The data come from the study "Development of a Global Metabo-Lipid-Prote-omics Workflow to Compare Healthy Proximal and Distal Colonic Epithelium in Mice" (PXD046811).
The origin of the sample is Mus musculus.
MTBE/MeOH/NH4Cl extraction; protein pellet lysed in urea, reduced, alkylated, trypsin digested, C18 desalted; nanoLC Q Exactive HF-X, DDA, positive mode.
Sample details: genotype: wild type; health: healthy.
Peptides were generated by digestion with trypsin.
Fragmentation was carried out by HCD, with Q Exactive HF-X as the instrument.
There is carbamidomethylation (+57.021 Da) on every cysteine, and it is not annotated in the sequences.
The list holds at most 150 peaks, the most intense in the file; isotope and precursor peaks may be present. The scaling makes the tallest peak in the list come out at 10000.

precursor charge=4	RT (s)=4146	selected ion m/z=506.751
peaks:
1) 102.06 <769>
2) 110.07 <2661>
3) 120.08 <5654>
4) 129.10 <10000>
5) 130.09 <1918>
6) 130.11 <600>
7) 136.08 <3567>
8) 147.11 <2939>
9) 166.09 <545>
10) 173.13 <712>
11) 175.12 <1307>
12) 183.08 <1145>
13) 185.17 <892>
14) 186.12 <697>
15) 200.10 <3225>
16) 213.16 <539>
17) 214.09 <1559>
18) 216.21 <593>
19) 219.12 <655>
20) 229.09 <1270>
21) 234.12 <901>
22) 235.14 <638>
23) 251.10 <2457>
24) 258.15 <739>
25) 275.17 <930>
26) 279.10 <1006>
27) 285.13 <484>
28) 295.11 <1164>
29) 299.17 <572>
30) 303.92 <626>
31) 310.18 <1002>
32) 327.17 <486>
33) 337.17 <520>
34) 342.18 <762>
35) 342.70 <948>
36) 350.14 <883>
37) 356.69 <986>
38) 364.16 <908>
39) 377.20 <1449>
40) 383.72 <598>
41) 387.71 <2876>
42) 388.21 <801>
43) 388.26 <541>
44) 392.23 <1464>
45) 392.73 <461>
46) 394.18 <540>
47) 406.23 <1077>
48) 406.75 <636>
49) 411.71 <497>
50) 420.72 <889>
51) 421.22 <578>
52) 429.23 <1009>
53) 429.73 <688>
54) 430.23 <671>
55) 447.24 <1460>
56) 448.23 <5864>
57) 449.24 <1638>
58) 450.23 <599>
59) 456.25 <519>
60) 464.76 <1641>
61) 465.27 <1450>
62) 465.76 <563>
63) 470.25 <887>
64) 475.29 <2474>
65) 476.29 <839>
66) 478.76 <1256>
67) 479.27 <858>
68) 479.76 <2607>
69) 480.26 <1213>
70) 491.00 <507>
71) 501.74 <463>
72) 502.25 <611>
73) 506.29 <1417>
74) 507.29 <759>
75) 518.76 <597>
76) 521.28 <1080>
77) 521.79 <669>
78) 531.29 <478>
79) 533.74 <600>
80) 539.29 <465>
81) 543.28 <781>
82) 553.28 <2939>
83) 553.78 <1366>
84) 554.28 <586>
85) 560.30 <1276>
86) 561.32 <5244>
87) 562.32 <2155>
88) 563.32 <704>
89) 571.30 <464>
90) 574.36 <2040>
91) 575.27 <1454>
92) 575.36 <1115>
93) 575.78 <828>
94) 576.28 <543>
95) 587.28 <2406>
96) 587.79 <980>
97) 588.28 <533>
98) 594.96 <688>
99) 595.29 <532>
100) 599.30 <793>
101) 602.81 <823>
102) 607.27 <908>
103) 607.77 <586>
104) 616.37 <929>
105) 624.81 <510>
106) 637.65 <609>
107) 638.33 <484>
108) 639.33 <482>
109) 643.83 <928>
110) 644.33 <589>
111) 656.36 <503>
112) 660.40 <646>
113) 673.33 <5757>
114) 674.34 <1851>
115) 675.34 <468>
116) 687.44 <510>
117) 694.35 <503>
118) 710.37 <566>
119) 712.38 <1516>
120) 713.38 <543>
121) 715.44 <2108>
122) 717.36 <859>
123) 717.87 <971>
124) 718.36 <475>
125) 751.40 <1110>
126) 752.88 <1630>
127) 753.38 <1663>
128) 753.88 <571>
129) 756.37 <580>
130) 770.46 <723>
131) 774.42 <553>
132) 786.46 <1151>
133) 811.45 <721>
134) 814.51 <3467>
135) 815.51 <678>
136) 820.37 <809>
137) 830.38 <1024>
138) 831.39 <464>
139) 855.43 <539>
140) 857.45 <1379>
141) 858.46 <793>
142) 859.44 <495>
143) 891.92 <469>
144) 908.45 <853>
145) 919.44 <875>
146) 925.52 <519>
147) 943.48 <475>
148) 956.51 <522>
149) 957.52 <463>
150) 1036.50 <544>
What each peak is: 147.11 = y_1+ +K; 310.18 = y_2+ +Y; 447.24 = y_3+ +H; 673.33 = y_5+ +PE; 337.17 = y_5++; 820.37 = y_6+ +M[Oxidation]; 919.44 = y_7+ +V; 533.74 = y_8++ +M[Oxidation]; 607.27 = y_9++ +F; 186.12 = b_2+ +GK; 470.25 = b_4+ +HF; 599.30 = b_5+ +E; 712.38 = b_6+ +L; 356.69 = b_6++; 811.45 = b_7+ +V; 406.23 = b_7++; 479.76 = b_8++ +F; 553.28 = b_9++ +M[Oxidation]; 602.81 = b_10++ +V; 129.10 = y_1-H2O+; 130.09 = y_1-NH3+; 429.23 = y_3-H2O+; 756.37 = y_6-CH4SO+; 855.43 = y_7-CH4SO+; 501.74 = y_8-CH4SO++; 575.27 = y_9-CH4SO++; 571.30 = a_5+; 364.16 = internal PEH; 394.18 = internal VFM[Oxidation]; 102.06 = imm E; 110.07 = imm H; 120.08 = imm F; 136.08 = imm Y; 130.11 = y_1-H2O+ M+1; 480.26 = b_8++ M+1; 553.78 = b_9++ M+1; 554.28 = b_9++ M+2; 575.78 = y_9-CH4SO++ M+1; 576.28 = y_9-CH4SO++ M+2; 607.77 = y_9++ M+1; 674.34 = y_5+ M+1; 675.34 = y_5+ M+2; 713.38 = b_6+ M+1
Proposed peptide: GKHFELVFM[Oxidation]VM[Oxidation]PEHYK
Posterior probability: 99%
PTMs: oxidation on M9 and oxidation on M11 | Elemental formula: C94H138N22O24S2 | Theoretical neutral mass: 2022.9696 Da | Cleavages seen: 12 of 15 | Precursor neutral mass: 2022.975 Da | Order taken from the database: G1-K2, H3-F4, P12-E13
Another precursor seems to contribute: KREELSNVLAAMR [z=3] - 175.12 = y_1+; 377.20 = y_3+; 448.23 = y_4+; 561.32 = y_5+; 857.45 = b_7+; 956.51 = b_8+